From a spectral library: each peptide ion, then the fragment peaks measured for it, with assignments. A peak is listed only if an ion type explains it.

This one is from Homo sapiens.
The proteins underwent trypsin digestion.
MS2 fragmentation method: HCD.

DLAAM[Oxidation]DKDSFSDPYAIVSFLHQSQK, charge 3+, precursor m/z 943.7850
ion 120.080: 16 immonium F
ion 129.102: 28 y1-H2O+
ion 130.086: 8 y1-NH3+
ion 136.075: 15 immonium Y
ion 147.112: 13 y1+
ion 201.122: 62 a2+
ion 229.117: 39 b2+
ion 233.127: 45 int(PY-CO)
ion 258.144: 9 y2-NH3+
ion 261.122: 39 int(PY)
ion 266.123: 10 int(HQ)
ion 300.154: 38 b3+
ion 314.162: 7 y5++
ion 332.159: 45 int(PYA)
ion 362.202: 10 y3+
ion 371.192: 13 b4+
ion 376.148: 7 int(DPY)
ion 445.242: 7 int(PYAI)
ion 472.250: 11 y4-H2O+
ion 473.232: 20 y4-NH3+
ion 481.215: 10 int(HQSQ)
ion 485.250: 7 int(SFLH)
ion 487.757: 8 y8++
ion 490.258: 18 y4+
ion 537.289: 10 y9++
ion 593.832: 7 y10++
ion 599.256: 10 b11++
ion 609.311: 11 y5-H2O+
ion 627.318: 68 y5+
ion 647.767: 13 b12-H2O++
ion 656.770: 23 b12++
ion 696.291: 7 b13-H2O++
ion 705.292: 32 b13++
ion 740.401: 42 y6+
ion 786.830: 9 b14++
ion 822.350: 11 b15++
ion 858.369: 8 b8-H2O+
ion 887.470: 33 y7+
ion 963.410: 9 b9+
ion 974.501: 97 y8+
ion 1055.568: 10 y9-H2O+
ion 1073.568: 97 y9+
ion 1110.480: 14 b10+
ion 1186.652: 40 y10+
ion 1248.531: 27 b12-CH4SO+
ion 1257.688: 37 y11+
ion 1294.517: 25 b12-H2O+
ion 1312.529: 100 b12+
ion 1420.755: 17 y12+
ion 1517.813: 22 y13+
Certainty: 99%

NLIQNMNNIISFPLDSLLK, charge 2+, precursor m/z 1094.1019
ion 120.081: 31 immonium F
ion 129.102: 21 y1-H2O+
ion 130.086: 11 y1-NH3+
ion 147.113: 22 y1+
ion 200.139: 40 a2+
ion 228.134: 70 b2+
ion 242.150: 9 int(IQ)
ion 260.196: 12 y2+
ion 323.207: 7 b3-H2O+
ion 326.171: 6 int(PLD)
ion 341.218: 43 b3+
ion 356.194: 23 int(IQN)
ion 460.311: 13 y4+
ion 566.297: 9 b5-NH3+
ion 575.334: 8 y5+
ion 583.315: 9 b5+
ion 714.359: 12 b6+
ion 785.477: 100 y7+
ion 811.380: 11 b7-NH3+
ion 925.427: 10 b8-NH3+
ion 932.540: 29 y8+
ion 942.439: 10 b8+
ion 1019.580: 81 y9+
ion 1038.506: 12 b9-NH3+
ion 1055.519: 10 b9+
ion 1132.662: 76 y10+
ion 1359.771: 24 y12+
ion 1473.820: 12 y13+
ion 1604.847: 10 y14+
Certainty: 99%

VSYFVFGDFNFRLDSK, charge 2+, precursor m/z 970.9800
ion 120.081: 21 immonium F
ion 129.103: 15 y1-H2O+
ion 130.087: 4 y1-NH3+
ion 136.076: 64 immonium Y
ion 147.113: 7 y1+
ion 159.113: 5 a2+
ion 187.108: 8 b2+
ion 219.150: 8 int(FV-CO)
ion 223.108: 4 int(SY-CO)
ion 234.146: 29 y2+
ion 247.144: 10 int(FV)
ion 251.104: 9 int(SY)
ion 283.145: 16 int(YF-CO)
ion 311.140: 16 int(YF)
ion 332.162: 47 b3-H2O+
ion 349.173: 5 y3+
ion 350.172: 25 b3+
ion 380.161: 7 int(SYF-H2O)
ion 398.173: 26 int(SYF)
ion 410.206: 8 int(YFV)
ion 462.257: 5 y4+
ion 469.246: 31 a4+
ion 479.229: 16 b4-H2O+
ion 497.241: 45 b4+
ion 568.313: 8 a5+
ion 578.299: 5 b5-H2O+
ion 596.308: 12 b5+
ion 618.356: 7 y5+
ion 673.333: 12 y11++
ion 722.867: 8 y12++
ion 765.433: 8 y6+
ion 796.403: 15 y13++
ion 877.937: 11 y14++
ion 878.435: 14 y14++ isotope
ion 879.480: 9 y7+
ion 921.454: 7 y15++
ion 921.953: 9 y15++ isotope
ion 961.982: 4 p-H2O++
ion 962.479: 8 p-NH3++
ion 1026.542: 29 y8+
ion 1141.570: 12 y9+
ion 1180.588: 4 y10-H2O+
ion 1198.589: 67 y10+
ion 1327.655: 8 y11-H2O+
ion 1328.644: 11 y11-NH3+
ion 1345.659: 100 y11+
ion 1426.721: 2 y12-H2O+
ion 1427.708: 2 y12-NH3+
ion 1428.701: 2 y12-NH3+ isotope
ion 1444.728: 42 y12+
ion 1591.793: 11 y13+
ion 1707.824: 15 b14+
Certainty: 99%

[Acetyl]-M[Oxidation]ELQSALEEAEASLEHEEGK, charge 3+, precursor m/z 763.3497
ion 102.055: 11 immonium E
ion 162.058: 62 a1+
ion 204.136: 6 y2+
ion 242.150: 14 int(LQ)
ion 291.101: 52 a2+
ion 319.096: 100 b2+
ion 432.180: 25 b3+
ion 500.244: 9 y9++
ion 560.238: 8 b4+
ion 599.278: 14 y5+
ion 785.865: 7 y14++
ion 821.386: 10 y15++
ion 831.396: 5 b7+
ion 841.398: 7 y7+
ion 864.902: 38 y16++
ion 919.928: 10 y17-H2O++
ion 920.420: 20 y17-NH3++
ion 928.438: 19 y8+
ion 985.469: 26 y18++
ion 999.478: 18 y9+
ion 1041.476: 6 y19-NH3++
ion 1049.987: 8 y19++
ion 1128.516: 15 y10+
ion 1199.552: 15 y11+
ion 1328.589: 9 y12+
ion 1457.648: 10 y13+
Certainty: 99%